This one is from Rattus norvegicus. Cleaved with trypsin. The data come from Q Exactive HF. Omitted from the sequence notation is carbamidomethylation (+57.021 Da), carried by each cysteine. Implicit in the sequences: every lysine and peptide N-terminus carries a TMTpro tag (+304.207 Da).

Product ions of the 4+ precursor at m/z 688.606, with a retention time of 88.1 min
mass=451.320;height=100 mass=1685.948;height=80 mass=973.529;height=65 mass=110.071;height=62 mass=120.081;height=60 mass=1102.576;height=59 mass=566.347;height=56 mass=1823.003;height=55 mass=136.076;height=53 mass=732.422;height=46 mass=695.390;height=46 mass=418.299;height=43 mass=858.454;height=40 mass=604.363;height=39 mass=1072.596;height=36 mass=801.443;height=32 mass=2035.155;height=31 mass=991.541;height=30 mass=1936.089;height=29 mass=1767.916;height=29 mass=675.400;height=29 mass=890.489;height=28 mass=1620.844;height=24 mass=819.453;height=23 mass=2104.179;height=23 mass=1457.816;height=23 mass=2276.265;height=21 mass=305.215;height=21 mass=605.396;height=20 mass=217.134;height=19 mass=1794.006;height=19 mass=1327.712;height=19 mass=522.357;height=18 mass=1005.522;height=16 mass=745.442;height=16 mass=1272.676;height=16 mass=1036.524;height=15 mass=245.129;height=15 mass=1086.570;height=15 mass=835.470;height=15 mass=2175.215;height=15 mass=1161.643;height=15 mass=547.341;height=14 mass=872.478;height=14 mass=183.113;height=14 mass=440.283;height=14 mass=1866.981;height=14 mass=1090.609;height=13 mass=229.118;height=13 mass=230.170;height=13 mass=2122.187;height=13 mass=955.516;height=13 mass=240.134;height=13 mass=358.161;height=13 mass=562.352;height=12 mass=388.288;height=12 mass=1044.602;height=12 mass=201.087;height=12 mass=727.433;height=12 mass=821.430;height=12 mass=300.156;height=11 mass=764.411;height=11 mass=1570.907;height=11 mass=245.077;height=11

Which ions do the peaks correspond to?
451.320 = y_1 +K, 566.347 = y_2 +D, 695.390 = y_3 +E, 858.454 = y_4 +Y, 1005.522 = y_5 +F, 1102.576 = y_6 +P, 418.299 = b_1 +L, 547.341 = b_2 +E, 604.363 = b_3 +G, 675.400 = b_4 +A, 732.422 = b_5 +G, 819.453 = b_6 +S, 890.489 = b_7 +A, 991.541 = b_8 +T, 1090.609 = b_9 +V, 1161.643 = b_10 +A, 801.443 = b_6-H2O, 872.478 = b_7-H2O, 973.529 = b_8-H2O, 1072.596 = b_9-H2O, 1272.676 = b_11-H2O, 201.087 = int(AE), 217.134 = int(PF-CO), 229.118 = int(EV), 245.077 = int(ED), 245.129 = int(PF), 300.156 = int(VAE), 358.161 = int(EVE), 120.081 = F immonium, 136.076 = Y immonium, 305.215 = cleaved tag

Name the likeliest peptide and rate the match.
- LEGAGSATVAEVEMPFYEDK (0.99)